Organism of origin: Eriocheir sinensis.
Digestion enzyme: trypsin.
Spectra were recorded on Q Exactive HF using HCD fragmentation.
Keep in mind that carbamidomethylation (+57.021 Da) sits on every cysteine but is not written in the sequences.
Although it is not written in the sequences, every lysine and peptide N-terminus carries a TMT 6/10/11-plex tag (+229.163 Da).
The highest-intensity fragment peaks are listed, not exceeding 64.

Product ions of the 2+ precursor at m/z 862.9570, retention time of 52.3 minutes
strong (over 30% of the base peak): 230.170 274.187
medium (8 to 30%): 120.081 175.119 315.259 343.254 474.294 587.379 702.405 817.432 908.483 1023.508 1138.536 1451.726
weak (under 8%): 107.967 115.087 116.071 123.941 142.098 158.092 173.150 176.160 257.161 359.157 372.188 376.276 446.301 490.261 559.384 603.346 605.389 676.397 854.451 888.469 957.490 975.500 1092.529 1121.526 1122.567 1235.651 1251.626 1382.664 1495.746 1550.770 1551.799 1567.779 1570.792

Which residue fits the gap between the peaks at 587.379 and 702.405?
Spacing 115.026 -> asparagine (N) with deamidation, residue mass 115.027.

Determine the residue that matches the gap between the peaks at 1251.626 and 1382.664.
The gap amounts to 131.038; the matching residue is methionine (M) at residue mass 131.040.

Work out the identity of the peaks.
- 120.08: imm F
- 158.09: y1-NH3
- 175.12: y1
- 230.17: cleaved tag
- 257.16: y2-NH3
- 274.19: y2
- 315.26: a1
- 343.25: b1
- 372.19: y3-NH3
- 446.30: a2
- 474.29: b2
- 490.26: y4
- 559.38: a3
- 587.38: b3
- 603.35: y5
- 702.41: b4
- 817.43: b5
- 854.45: precursor-NH3^2+
- 888.47: b6
- 908.48: y8
- 957.49: b7-H2O
- 975.50: b7
- 1023.51: y9
- 1122.57: b8
- 1138.54: y10
- 1235.65: b9
- 1251.63: y11
- 1382.66: y12
- 1451.73: b11

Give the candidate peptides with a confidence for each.
IMLN[Deamidated]DASFLTDVR [99%]